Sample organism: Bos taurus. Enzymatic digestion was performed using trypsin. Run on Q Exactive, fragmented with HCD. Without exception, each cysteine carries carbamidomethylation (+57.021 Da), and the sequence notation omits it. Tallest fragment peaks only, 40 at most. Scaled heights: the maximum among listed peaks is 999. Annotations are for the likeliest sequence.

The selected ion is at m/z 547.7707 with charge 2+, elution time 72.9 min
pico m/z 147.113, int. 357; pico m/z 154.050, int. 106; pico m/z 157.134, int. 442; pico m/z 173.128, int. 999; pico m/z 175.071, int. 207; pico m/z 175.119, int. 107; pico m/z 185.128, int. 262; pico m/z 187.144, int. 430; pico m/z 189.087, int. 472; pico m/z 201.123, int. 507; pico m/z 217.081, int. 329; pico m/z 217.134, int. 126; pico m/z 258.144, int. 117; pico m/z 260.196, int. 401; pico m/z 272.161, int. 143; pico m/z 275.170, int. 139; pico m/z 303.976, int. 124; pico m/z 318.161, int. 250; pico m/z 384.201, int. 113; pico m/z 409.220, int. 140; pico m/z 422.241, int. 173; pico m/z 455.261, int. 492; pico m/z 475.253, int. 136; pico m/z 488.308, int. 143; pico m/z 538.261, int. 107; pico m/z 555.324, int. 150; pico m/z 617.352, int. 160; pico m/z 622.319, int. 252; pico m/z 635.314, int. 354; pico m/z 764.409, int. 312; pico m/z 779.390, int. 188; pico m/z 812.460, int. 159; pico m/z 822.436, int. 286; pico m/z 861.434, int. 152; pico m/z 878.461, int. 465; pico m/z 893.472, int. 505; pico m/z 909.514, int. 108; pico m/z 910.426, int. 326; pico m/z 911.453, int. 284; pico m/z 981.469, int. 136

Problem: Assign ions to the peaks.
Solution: 147.11 -> y1 +K, 260.20 -> y2 +L, 488.31 -> y4 +DL, 617.35 -> y5 +E, 878.46 -> y7 +NF, 217.08 -> b2 +SE, 861.43 -> y7-NH3, 189.09 -> a2

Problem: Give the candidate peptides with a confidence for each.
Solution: {"SENFEDLLK": 0.99}
Further peaks fit a co-eluting peptide: SLASLFAEQK (2+), giving 201.12 -> b2, 272.16 -> b3, 275.17 -> y2, 475.25 -> y4, 622.32 -> y5, 822.44 -> y7, 893.47 -> y8